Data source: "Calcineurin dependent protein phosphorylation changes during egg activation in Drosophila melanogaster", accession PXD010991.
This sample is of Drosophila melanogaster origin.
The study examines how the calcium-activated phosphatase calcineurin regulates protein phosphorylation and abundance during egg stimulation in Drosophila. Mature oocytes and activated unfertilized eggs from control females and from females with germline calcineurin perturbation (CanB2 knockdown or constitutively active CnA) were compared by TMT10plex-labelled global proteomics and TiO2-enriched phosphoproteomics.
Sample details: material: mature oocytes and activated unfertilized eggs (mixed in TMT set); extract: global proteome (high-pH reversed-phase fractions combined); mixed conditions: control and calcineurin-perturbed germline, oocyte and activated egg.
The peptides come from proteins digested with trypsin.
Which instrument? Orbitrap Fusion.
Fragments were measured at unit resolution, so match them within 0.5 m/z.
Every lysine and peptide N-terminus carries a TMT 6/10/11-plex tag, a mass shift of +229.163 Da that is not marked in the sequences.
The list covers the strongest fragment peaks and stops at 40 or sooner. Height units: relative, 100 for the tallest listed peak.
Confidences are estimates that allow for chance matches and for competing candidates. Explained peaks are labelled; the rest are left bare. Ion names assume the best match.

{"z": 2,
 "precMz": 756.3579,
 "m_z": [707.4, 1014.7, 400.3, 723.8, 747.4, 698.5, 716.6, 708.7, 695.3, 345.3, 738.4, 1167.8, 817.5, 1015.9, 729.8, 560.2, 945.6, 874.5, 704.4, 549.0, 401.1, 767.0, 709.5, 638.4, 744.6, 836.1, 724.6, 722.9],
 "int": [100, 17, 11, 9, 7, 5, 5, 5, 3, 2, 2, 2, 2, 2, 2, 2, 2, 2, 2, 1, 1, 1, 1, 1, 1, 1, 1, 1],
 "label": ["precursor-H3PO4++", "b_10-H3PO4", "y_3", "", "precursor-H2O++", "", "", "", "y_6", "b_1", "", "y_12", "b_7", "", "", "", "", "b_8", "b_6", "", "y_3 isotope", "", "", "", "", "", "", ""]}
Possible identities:
  DGSASGIGAS(ph)PQR (99%)
Elemental formula: C55[13C]4H100N18[15N]O25P
Monoisotopic mass: 1510.6980 Da
Error: +2.2 ppm
Intensity explained: 77%
Backbone bonds with an ion: 5 of 12
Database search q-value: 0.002
Protein match: Protein mini spindles (msps, Q9VEZ3)
Location: 1852-1864
Species: Drosophila melanogaster
Precursor neutral mass: 1510.701 Da
Order not fixed by the main ion series: G2-G6, A9-S10, P11-R13